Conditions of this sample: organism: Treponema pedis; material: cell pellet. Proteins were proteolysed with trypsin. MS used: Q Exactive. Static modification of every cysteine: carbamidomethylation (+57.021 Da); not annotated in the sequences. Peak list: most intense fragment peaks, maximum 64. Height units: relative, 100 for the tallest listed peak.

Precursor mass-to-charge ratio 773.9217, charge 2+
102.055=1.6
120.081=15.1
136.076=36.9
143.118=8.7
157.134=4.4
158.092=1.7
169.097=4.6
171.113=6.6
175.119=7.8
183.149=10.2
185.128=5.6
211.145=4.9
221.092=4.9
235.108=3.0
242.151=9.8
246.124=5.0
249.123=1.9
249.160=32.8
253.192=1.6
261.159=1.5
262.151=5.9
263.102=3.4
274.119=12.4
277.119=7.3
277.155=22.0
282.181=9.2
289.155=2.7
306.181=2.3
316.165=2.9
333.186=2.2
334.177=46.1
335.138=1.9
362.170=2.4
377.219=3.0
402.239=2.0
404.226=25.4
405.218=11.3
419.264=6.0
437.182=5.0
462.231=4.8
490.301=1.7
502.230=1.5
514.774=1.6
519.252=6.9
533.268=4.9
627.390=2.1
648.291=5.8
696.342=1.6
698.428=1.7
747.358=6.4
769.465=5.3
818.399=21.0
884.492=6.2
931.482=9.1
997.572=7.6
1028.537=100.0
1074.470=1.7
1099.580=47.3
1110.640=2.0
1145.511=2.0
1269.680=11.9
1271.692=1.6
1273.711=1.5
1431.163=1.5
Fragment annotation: 136.076 imm Y; 158.092 y1-NH3; 175.119 y1; 246.124 a2; 274.119 b2; 437.182 b3; 627.390 y6; 698.428 y7; 769.465 y8; 884.492 y9; 997.572 y10; 1273.711 y12
Rank 1: SWYLIDAAGKPLGR
Probability correct: 99%
Lower-ranked matches: none found
Mods: none | Monoisotopic mass: 1545.8304 Da | Error: -1.0 ppm | Matched intensity: 16% | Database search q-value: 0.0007 | Measured neutral mass: 1545.829 Da | Stretches of unproven order: S1-W2, G9-G13